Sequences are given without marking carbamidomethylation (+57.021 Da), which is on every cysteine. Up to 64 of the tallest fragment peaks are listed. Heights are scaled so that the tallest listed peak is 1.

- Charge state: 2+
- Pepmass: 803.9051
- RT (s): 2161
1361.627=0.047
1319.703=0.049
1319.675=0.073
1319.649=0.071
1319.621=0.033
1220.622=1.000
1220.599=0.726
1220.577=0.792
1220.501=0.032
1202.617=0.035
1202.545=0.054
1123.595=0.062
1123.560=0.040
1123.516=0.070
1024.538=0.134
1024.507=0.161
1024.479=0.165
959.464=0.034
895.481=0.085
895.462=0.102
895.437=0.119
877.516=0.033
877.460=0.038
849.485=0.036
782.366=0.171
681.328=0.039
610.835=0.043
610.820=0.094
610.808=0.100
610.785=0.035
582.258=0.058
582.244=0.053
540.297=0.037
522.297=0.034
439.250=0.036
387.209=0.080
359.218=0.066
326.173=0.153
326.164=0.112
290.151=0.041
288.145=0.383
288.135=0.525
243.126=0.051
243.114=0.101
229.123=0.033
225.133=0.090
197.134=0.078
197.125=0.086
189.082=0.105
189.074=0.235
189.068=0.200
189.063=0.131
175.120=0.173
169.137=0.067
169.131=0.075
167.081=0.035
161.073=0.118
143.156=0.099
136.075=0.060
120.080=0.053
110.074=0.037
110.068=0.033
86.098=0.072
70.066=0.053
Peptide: GMVVPVEITVYEDR (0.99)
PTMs: none | Chemical formula: C71H115N17O23S | Error: -7.2 ppm | Bond coverage: 11 of 13 | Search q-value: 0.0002 | Taxon: Streptomyces globisporus
Ions assigned: 70.066 immonium P, 86.098 immonium L/I, 136.075 immonium Y, 161.073 a2, 175.120 y1, 189.068 b2, 288.135 b3, 290.151 y2, 326.173 internal-PVE, 387.209 b4, 582.258 y4, 610.808 y10^2, 681.328 y5, 782.366 y6, 877.460 y7-H2O, 895.462 y7, 1024.507 y8, 1123.560 y9, 1202.617 y10-H2O, 1220.622 y10, 1319.675 y11

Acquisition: The sample was taken from Streptomyces globisporus. Recorded for this sample: material: mycelium; setting: rhizosphere isolate of wild medicinal plants; medium: ISP-4 broth; time: 3 days growth; extract: intracellular proteins, tryptic digest. The peptides come from proteins digested with trypsin. The instrument was TripleTOF 5600.